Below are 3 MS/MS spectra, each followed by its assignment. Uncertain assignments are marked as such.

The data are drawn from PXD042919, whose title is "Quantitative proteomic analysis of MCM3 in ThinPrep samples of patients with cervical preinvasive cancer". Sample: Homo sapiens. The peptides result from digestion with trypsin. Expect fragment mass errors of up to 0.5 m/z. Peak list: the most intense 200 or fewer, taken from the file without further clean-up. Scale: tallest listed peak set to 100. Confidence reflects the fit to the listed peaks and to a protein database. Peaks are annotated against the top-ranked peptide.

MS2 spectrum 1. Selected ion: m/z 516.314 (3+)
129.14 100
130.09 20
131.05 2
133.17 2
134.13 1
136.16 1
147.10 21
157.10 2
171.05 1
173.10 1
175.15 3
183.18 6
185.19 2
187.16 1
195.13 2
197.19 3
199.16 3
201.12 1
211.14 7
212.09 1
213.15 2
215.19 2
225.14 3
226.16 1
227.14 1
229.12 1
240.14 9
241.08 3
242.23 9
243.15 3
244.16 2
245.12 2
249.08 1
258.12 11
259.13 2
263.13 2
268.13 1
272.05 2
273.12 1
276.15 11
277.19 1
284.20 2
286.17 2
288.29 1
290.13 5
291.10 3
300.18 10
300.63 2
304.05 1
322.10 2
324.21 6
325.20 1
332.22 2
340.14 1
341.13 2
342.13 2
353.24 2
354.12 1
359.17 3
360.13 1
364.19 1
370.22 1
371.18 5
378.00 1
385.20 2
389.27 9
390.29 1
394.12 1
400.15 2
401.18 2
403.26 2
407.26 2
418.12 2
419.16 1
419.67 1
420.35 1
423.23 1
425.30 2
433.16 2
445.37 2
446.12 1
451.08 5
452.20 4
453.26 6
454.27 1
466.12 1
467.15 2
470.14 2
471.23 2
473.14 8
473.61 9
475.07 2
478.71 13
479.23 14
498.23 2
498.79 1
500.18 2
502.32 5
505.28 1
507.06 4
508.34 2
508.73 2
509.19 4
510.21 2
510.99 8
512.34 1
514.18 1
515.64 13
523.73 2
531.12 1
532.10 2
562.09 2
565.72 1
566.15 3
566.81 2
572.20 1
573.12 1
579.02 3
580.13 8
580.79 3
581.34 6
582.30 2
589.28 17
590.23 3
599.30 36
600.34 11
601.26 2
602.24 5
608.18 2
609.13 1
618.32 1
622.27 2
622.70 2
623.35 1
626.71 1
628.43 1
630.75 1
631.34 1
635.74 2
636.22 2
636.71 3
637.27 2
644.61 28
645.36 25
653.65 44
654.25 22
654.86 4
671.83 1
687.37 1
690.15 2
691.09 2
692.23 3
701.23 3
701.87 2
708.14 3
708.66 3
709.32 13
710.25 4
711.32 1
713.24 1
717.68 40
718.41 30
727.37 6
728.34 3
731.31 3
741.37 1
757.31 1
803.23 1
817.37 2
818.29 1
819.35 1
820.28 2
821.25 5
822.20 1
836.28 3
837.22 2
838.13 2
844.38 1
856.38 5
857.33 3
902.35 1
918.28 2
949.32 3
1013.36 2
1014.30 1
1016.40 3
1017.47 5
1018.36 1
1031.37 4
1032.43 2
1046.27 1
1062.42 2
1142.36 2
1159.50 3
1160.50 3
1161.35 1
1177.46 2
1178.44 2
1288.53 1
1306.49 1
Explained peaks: 129.14: y1-H2O, 147.10: y1, 240.14: b2-H2O, 242.23: y2-H2O, 258.12: b2, 389.27: y3, 390.29: y3 iso1, 473.61: y12+++, 502.32: y4, 580.13: b10++ or y10-H2O++, 589.28: y10++, 599.30: y5-H2O, 600.34: y5-H2O iso1, 644.61: b11++, 709.32: y12++
Best hit: EKLILPHVDIQ[Deamidated]LK [unlikely]; alternatively QKTGIAQLVKYGLK [unlikely]
The fragments do not clearly separate these candidates.
Observed mass: 1545.920 Da

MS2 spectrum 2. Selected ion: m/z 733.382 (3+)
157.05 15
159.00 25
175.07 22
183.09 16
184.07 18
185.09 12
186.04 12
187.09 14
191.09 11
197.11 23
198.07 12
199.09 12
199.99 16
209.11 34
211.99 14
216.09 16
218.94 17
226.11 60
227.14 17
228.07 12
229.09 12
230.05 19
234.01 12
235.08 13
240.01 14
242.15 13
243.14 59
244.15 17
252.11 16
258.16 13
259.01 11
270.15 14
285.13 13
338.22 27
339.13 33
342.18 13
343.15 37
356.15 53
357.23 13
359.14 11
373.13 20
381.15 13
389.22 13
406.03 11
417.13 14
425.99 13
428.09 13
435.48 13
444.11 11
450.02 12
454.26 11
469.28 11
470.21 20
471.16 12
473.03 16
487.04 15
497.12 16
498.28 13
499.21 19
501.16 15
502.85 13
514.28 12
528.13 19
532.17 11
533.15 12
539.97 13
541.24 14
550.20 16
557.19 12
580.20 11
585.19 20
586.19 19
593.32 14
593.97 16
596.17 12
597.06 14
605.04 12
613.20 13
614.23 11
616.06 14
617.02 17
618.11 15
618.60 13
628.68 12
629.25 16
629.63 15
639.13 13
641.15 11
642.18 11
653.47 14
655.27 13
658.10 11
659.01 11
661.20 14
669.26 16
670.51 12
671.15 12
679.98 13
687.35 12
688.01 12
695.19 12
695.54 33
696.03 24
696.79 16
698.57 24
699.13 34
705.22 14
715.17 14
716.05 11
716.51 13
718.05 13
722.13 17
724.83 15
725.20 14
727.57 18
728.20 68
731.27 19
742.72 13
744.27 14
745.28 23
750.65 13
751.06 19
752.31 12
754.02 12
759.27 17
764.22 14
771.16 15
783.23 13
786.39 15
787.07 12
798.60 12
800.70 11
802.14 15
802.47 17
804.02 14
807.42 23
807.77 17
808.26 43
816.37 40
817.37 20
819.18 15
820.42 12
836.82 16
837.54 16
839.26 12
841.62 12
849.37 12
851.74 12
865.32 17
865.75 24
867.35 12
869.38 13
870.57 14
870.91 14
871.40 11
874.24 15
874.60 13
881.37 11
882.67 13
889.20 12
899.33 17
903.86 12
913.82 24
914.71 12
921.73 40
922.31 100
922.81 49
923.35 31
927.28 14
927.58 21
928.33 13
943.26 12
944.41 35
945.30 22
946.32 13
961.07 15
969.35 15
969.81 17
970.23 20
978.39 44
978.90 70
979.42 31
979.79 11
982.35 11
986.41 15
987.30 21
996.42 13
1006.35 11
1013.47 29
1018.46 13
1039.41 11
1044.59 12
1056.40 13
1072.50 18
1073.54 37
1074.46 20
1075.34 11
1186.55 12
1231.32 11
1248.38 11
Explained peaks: 175.07: y1, 243.14: b2, 339.13: b3-NH3, 356.15: b3, 357.23: b3 iso1, 359.14: y3, 470.21: b4, 585.19: b5, 593.32: y10++, 695.54: y18+++, 745.28: y6, 751.06: y13++, 807.42: y14++, 816.37: y7, 817.37: y7 iso1, 922.31: y16++, 944.41: y8, 945.30: y8 iso1, 978.90: y17++, 1013.47: b9, 1072.50: y9
Best hit: NKLNDLEDALQQAKE[Methyl]DLAR [possible]; alternatively NKLNDLEDALQQAKED[Methyl]LAR [unlikely]
Too few site-determining ions to place the modification firmly.
Observed mass: 2197.124 Da

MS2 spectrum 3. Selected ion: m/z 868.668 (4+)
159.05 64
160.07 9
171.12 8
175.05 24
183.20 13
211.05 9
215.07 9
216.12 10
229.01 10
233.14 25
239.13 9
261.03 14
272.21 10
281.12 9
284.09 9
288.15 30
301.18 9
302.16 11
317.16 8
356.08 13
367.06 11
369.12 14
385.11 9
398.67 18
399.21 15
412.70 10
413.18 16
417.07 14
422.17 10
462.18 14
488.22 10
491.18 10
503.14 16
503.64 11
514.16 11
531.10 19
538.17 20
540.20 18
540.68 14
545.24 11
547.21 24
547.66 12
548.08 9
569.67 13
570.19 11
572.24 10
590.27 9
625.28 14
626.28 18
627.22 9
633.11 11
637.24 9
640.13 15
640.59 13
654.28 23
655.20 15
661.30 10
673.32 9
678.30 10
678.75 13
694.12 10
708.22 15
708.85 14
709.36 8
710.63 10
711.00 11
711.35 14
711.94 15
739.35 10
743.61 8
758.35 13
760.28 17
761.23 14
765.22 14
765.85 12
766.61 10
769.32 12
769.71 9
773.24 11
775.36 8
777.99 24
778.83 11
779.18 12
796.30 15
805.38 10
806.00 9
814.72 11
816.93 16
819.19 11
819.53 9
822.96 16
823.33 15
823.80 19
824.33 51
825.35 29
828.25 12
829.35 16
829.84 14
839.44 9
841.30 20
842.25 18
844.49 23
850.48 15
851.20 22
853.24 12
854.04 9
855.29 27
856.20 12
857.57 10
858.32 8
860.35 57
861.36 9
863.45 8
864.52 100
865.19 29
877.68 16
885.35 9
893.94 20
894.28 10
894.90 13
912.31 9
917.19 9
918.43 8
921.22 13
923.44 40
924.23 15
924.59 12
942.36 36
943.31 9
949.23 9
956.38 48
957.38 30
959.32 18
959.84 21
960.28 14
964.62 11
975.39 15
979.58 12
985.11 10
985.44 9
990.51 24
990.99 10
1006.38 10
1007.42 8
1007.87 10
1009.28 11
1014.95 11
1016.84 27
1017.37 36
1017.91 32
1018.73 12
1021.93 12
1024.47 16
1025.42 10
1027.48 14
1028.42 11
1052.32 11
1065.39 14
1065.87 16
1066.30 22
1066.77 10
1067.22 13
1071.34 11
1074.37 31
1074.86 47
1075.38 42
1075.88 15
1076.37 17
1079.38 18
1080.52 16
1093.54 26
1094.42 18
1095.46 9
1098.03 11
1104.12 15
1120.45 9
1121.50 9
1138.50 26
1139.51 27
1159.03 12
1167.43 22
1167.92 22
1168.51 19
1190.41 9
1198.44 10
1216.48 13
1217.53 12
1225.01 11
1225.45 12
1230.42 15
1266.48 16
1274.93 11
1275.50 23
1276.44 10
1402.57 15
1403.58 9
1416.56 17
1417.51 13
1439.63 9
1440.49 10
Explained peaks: -
Best hit: no peptide assigned
Observed mass: 3470.643 Da